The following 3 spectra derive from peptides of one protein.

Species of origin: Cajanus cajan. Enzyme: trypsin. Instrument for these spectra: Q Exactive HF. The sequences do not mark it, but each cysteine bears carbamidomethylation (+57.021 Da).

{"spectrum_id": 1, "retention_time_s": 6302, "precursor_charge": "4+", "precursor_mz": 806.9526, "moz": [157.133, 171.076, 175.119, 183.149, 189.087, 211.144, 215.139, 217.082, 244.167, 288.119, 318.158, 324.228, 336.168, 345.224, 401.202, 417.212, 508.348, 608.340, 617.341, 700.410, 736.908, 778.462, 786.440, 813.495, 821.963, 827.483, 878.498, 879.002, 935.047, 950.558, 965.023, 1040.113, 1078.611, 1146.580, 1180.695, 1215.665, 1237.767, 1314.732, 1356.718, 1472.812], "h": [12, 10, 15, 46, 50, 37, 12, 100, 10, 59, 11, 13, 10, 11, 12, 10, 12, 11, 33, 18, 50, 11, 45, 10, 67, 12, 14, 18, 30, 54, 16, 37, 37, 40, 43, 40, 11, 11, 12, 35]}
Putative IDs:
1. SEALEPTHPAIPILLAVGTVHQHLIQNGLR - high, 99%
Ions assigned:
175.119,y1
345.224,y3
700.410,y6
813.495,y7
950.558,y8
1078.611,y9
1215.665,y10
608.340,y10^2+
1314.732,y11
1472.812,y13
736.908,y13^2+
786.440,y14^2+
821.963,y15^2+
878.498,y16^2+
935.047,y17^2+
1040.113,y19^2+
1180.695,y22^2+
217.082,b2
288.119,b3
401.202,b4
1146.580,b11
1356.718,b13
189.087,a2
183.149,internal-IP-CO
211.144,internal-IP
318.158,internal-PTH-H2O
324.228,internal-IPI
336.168,internal-PTH
508.348,internal-PILLA
617.341,internal-PTHPAI
879.002,y16^2+ iso1

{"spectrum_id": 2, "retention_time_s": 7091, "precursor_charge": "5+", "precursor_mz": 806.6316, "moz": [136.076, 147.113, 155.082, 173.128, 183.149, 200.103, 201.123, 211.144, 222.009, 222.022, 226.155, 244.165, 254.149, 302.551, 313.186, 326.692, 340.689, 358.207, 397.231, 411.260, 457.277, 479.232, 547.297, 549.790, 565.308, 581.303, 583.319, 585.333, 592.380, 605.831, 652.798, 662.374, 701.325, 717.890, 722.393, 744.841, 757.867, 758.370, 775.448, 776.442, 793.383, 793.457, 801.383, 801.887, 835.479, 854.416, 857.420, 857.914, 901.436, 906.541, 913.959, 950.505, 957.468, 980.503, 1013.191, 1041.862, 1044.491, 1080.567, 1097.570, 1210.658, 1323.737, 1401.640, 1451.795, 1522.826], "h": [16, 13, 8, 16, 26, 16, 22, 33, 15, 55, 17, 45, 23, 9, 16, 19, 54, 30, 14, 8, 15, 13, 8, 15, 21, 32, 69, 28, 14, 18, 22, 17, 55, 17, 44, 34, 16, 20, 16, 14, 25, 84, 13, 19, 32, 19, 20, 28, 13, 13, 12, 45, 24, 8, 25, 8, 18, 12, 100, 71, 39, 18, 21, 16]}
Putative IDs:
1. NSKPGVPLISPPPHHDIYSIEDLAQLIFDLHQVNPK - high, 99%
Ions assigned:
147.113,y1
244.165,y2
358.207,y3
457.277,y4
585.333,y5
722.393,y6
835.479,y7
950.505,y8
1097.570,y9
1210.658,y10
605.831,y10^2+
1323.737,y11
662.374,y11^2+
1451.795,y12
1522.826,y13
980.503,y25^3+
1041.862,y27^3+
583.319,b6
340.689,b7^2+
793.457,b8
397.231,b8^2+
906.541,b9
226.155,y2-H2O
717.890,y12-NH3^2+
565.308,b6-H2O
775.448,b8-H2O
155.082,internal-PG
173.128,internal-IS-CO
183.149,internal-PL-CO
200.103,internal-AQ
201.123,internal-IS
211.144,internal-PL
254.149,internal-PGV
313.186,internal-SKP
411.260,internal-PLIS
479.232,internal-HQVN
136.076,imm. Y

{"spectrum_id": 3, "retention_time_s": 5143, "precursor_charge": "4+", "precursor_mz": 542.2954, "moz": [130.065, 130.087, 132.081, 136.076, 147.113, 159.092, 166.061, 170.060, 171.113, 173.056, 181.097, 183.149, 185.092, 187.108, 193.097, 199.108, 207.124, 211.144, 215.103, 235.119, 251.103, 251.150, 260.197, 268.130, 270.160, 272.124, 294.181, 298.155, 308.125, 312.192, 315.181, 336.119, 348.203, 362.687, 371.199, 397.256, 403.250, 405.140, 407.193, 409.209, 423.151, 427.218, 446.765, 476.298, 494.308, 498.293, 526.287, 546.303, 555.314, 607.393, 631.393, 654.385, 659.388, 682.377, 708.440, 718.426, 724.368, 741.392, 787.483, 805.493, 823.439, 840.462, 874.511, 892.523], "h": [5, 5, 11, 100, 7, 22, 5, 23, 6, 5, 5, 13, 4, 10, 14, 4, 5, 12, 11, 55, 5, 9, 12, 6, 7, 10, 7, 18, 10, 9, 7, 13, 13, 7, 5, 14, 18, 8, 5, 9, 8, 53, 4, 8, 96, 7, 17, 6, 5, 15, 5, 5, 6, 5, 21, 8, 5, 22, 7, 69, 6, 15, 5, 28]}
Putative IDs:
1. WKPLTDVVDGYSPTLPHLK - high, 99%
Ions assigned:
147.113,y1
260.197,y2
397.256,y3
494.308,y4
607.393,y5
708.440,y6
805.493,y7
403.250,y7^2+
892.523,y8
446.765,y8^2+
315.181,b2
741.392,b6
371.199,b6^2+
840.462,b7
130.087,y1-NH3
476.298,y4-H2O
787.483,y7-H2O
874.511,y8-H2O
298.155,b2-NH3
724.368,b6-NH3
362.687,b6-NH3^2+
823.439,b7-NH3
171.113,internal-PT-CO
173.056,internal-DG
181.097,internal-PT-H2O
183.149,internal-PL-CO
185.092,internal-SP
187.108,internal-DV-CO
199.108,internal-PT
207.124,internal-PH-CO
211.144,internal-PL
215.103,internal-DV
235.119,internal-PH
251.103,internal-YS
251.150,internal-HL
272.124,internal-VDG
294.181,internal-PLT-H2O
308.125,internal-GYS
312.192,internal-PLT
336.119,internal-DGY
348.203,internal-LPH
423.151,internal-DGYS
427.218,internal-PLTD
526.287,internal-PLTDV
546.303,internal-PTLPH
659.388,internal-PTLPHL
136.076,imm. Y
159.092,imm. W

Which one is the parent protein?
glutamate synthase (ferredoxin) (KK1_032080, A0A151RUY7).